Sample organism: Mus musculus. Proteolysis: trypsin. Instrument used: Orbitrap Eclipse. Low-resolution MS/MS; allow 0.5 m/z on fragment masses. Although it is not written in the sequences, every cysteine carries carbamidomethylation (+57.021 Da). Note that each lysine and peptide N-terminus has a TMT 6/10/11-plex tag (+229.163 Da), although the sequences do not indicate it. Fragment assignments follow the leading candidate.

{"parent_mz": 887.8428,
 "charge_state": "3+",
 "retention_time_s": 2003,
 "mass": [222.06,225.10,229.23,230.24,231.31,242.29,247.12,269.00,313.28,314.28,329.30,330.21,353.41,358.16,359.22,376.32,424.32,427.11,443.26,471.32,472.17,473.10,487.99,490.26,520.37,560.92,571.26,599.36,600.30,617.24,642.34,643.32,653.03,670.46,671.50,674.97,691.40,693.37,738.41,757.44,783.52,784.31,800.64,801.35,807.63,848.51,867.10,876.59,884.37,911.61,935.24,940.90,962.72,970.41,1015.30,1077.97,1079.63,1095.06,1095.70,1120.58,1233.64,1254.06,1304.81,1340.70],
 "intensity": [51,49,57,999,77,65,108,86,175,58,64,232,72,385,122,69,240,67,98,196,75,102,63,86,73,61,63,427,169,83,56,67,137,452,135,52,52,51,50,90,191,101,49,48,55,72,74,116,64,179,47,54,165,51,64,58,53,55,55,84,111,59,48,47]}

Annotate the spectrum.
376.32 y1; 490.26 y2; 424.32 y3(2+); 962.72 y4; 1120.58 y6; 560.92 y6(2+); 1233.64 y7; 617.24 y7(2+); 1304.81 y8; 653.03 y8(2+); 358.16 b1; 471.32 b2; 599.36 b3; 670.46 b4; 783.52 b5; 911.61 b6; 1340.70 b11-17; 330.21 a1; 443.26 a2; 359.22 b1 13C; 472.17 b2 13C; 600.30 b3 13C; 671.50 b4 13C

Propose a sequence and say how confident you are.
1) QLQALQQSGSSALSADKNK	0.99